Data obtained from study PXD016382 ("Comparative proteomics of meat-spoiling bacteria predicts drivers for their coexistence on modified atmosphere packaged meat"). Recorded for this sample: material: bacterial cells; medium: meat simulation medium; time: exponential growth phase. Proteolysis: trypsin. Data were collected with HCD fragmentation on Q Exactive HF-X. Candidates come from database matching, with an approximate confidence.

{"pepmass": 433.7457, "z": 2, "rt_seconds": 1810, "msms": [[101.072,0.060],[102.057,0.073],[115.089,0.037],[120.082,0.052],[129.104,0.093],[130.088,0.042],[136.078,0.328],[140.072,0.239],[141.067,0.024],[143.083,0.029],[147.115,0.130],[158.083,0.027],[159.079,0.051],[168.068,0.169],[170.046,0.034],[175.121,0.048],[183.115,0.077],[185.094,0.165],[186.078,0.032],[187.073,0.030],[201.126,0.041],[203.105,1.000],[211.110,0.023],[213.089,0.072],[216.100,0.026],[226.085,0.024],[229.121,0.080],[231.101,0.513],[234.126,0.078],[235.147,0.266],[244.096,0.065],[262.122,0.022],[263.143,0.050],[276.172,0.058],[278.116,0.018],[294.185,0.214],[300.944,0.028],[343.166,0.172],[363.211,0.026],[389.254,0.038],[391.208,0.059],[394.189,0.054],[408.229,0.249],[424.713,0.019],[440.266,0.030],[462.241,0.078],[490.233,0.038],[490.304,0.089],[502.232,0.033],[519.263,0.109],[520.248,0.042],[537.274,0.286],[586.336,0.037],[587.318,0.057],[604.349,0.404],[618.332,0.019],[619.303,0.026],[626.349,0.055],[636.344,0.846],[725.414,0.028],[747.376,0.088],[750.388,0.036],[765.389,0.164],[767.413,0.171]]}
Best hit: VYNTLTR - 99%
Calculated monoisotopic mass: 865.4658 Da; Bond coverage: 6 of 6; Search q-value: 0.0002; Precursor neutral mass: 865.477 Da; Residues the ladder does not order: none
Peak assignments:
m/z 604.349: y5
m/z 136.078: immonium Y
m/z 235.147: a2
m/z 767.413: y6
m/z 490.304: y4
m/z 276.172: y2
m/z 587.318: y5-NH3
m/z 263.143: b2
m/z 175.121: y1
m/z 389.254: y3
m/z 586.336: y5-H2O
m/z 750.388: y6-NH3
Probable second peptide in the scan: TEVENFK [z=2] - y1 147.115, b2 231.101, y2 294.185, y3 408.229, y4 537.274, y5 636.344, y6 765.389